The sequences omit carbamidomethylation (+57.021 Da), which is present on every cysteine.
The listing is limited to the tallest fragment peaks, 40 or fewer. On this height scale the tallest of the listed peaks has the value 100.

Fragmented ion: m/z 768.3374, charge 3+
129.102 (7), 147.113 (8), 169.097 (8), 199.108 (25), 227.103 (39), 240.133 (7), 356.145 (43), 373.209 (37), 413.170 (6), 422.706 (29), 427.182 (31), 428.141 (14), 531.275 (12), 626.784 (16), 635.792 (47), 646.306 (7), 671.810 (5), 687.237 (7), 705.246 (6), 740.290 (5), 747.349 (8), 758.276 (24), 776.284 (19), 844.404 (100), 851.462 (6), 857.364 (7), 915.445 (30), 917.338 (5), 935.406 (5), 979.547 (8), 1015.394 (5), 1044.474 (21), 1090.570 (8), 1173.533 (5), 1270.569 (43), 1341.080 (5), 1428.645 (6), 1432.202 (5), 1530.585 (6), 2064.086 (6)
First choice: EGGDSMQAVSAPEEAPTDSAPEK (high, 99%)
PTMs: none | Elemental formula: C93H147N25O41S | Theoretical neutral mass: 2301.9907 Da | Backbone bonds with an ion: 13 of 22 | Organism: Homo sapiens | Neutral mass: 2301.990 Da | Residues whose order the peaks leave open: E1-Q7, S10-A11, S19-A20, P21-E22
Interpreted peaks:
- 147.113: y1
- 373.209: y3
- 531.275: y5
- 646.306: y6
- 747.349: y7
- 844.404: y8
- 422.706: y8++
- 915.445: y9
- 1044.474: y10
- 1173.533: y11
- 1270.569: y12
- 635.792: y12++
- 1428.645: y14
- 705.246: b7
- 776.284: b8
- 129.102: y1-H2O
- 626.784: y12-H2O++
- 428.141: b5-H2O
- 687.237: b7-H2O
- 758.276: b8-H2O
- 169.097: internal AP
- 199.108: internal PT
- 227.103: internal PE
- 356.145: internal PEE
- 427.182: internal APEE

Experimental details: Derived from Homo sapiens. Experimental condition: method: Q Exactive, LC-MS/MS. enzyme=trypsin. Acquired with HCD fragmentation.